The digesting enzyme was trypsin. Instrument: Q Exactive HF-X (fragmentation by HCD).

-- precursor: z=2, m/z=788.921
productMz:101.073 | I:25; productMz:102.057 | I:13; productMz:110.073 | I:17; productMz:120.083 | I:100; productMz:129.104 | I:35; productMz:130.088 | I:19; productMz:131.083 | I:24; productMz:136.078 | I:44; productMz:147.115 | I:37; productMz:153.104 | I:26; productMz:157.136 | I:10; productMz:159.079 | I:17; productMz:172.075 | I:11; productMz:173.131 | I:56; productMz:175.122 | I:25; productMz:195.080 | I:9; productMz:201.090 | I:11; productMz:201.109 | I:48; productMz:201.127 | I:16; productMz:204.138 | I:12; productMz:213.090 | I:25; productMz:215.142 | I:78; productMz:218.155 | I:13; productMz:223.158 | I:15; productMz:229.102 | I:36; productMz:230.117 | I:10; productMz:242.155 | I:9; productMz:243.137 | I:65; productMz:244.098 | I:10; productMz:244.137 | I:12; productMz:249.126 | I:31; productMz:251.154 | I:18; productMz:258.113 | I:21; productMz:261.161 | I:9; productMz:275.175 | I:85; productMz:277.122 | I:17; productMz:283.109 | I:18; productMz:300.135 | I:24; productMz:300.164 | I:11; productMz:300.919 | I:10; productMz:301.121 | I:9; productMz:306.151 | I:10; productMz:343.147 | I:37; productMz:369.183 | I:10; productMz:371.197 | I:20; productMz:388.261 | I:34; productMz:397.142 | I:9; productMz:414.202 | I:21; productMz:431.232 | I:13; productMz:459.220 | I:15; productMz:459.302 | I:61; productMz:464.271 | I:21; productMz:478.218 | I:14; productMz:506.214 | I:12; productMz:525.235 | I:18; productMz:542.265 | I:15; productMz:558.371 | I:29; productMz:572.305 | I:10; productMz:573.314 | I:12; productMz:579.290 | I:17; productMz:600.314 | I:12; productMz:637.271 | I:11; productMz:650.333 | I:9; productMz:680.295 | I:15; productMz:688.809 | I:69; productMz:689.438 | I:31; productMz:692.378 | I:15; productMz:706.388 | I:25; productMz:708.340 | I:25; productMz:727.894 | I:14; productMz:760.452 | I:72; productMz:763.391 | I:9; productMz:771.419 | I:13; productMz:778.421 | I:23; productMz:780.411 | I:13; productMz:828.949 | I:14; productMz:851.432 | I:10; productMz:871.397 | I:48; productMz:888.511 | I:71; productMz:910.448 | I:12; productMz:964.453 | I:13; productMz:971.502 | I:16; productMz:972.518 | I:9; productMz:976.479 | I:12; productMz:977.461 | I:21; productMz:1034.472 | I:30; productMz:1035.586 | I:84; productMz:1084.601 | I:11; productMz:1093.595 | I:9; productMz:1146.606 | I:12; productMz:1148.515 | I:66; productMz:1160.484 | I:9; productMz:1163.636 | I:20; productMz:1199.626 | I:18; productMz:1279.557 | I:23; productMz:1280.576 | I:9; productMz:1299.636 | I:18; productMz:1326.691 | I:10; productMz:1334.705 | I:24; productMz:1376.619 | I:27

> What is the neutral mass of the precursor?
1575.827 Da, which is the difference m/z − 1.00728 multiplied by 2.

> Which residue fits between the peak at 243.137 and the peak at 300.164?
The distance between the peaks is 57.027, which fits the residue mass of glycine (G), 57.021.

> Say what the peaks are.
m/z 147.115: y1
m/z 218.155: y2
m/z 275.175: y3
m/z 388.261: y4
m/z 459.302: y5
m/z 558.371: y6
m/z 760.452: y8
m/z 888.511: y9
m/z 1035.586: y10
m/z 1163.636: y11
m/z 1334.705: y13
m/z 243.137: b2
m/z 300.164: b3
m/z 414.202: b4
m/z 542.265: b5
m/z 129.104: y1-H2O
m/z 130.088: y1-NH3
m/z 201.127: y2-NH3
m/z 1146.606: y11-NH3
m/z 525.235: b5-NH3
m/z 871.397: b8-NH3
m/z 215.142: a2
m/z 780.411: p-NH3^2
m/z 242.155: int. AIG
m/z 283.109: int. EGN-H2O
m/z 300.135: int. GNQ
m/z 301.121: int. EGN
m/z 478.218: int. FQAM
m/z 101.073: imm(Q)
m/z 102.057: imm(E)
m/z 120.083: imm(F)

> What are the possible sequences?
1) LEGNQFQAMVAIGAK: 99%

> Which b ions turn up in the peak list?
b2, b3, b4 and b5.

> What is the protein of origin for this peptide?
DAK2 domain-containing protein (RAK27_17205, A0AAW9K3M9, Carnobacterium maltaromaticum), residues 6 to 20.

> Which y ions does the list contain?
y1, y2, y3, y4, y5, y6, y8, y9, y10, y11 and y13.